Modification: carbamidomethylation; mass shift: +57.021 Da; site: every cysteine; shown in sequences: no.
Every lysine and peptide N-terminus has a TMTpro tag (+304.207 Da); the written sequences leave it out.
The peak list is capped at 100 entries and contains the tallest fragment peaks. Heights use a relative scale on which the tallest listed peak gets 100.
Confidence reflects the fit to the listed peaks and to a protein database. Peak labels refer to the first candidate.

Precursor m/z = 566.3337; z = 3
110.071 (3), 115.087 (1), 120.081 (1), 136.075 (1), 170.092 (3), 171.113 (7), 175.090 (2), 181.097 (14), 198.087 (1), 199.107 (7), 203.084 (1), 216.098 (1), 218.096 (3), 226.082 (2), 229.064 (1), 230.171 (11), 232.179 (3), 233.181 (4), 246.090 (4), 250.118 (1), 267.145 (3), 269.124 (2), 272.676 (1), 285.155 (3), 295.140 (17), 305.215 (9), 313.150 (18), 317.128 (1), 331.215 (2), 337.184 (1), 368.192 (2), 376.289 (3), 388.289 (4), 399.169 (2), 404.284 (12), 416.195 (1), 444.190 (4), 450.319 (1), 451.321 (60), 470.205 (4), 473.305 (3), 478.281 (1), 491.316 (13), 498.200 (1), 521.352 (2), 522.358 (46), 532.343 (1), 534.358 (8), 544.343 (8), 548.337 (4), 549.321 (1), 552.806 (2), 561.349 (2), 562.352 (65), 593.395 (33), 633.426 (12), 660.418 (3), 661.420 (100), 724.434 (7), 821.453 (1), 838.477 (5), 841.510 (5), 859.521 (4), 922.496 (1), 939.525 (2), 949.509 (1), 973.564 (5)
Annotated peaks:
y1: 451.321
y2: 522.358
y3: 593.395
y4: 724.434
y5: 838.477
y6: 939.525
b1: 404.284
b2: 491.316
b3: 562.352
b4: 661.420
b6: 859.521
b7: 973.564
y5-NH3: 821.453
y6-NH3: 922.496
b2-H2O: 473.305
b3-H2O: 544.343
b6-H2O: 841.510
a1: 376.289
a3: 534.358
a4: 633.426
internal-AV: 171.113
internal-MA-CO: 175.090
internal-PT-H2O: 181.097
internal-TN-H2O: 198.087
internal-PT: 199.107
internal-MA: 203.084
internal-TN: 216.098
internal-NM-CO: 218.096
internal-NM: 246.090
internal-PTN-H2O: 295.140
internal-PTN: 313.150
internal-NMA: 317.128
internal-PTNM: 444.190
whole tag: 305.215
Sequences that fit: {"VSAVPTNMAAK": "very strong, 99%"}
Modifications: only the fixed ones | Chemical formula: C62[13C]14H131N15[15N]4O21S | Calculated mass: 1695.9839 Da | Precursor mass error: -2.7 ppm | Explained intensity: 86% | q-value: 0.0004 | Species: Homo sapiens | Order taken from the database: none

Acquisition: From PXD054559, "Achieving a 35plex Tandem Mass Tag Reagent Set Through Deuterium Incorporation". The sample was taken from Homo sapiens. Recorded for this sample: material: cells. The proteins were cleaved with trypsin. Fragmented using HCD.